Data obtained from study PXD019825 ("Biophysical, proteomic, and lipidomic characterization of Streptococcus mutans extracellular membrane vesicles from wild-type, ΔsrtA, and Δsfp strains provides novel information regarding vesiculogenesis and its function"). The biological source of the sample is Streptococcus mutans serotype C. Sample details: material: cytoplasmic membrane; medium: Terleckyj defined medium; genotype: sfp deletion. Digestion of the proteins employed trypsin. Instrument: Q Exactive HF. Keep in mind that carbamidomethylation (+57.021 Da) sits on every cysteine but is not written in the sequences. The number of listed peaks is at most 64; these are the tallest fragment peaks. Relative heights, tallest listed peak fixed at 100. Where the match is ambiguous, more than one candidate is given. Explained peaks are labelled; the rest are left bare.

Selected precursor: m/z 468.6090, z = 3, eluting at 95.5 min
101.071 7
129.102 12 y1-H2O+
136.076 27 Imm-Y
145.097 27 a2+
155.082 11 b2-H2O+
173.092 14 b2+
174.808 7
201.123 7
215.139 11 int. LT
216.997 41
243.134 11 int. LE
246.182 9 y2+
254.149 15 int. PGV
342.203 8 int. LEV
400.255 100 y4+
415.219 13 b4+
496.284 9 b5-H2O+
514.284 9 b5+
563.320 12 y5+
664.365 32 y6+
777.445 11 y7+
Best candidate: TALEVLLTYPGVK [very high, 99%]
PTMs: none
Elemental formula: C66H110N14O19
Calculated mass: 1402.8072 Da
Precursor error: -1.4 ppm
Share of listed intensity explained: 84%
Backbone bonds with an ion: 8 of 12
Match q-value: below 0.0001
Source protein: Serine acetyltransferase (cysE, A0AAX1K2D5)
Neutral mass: 1402.805 Da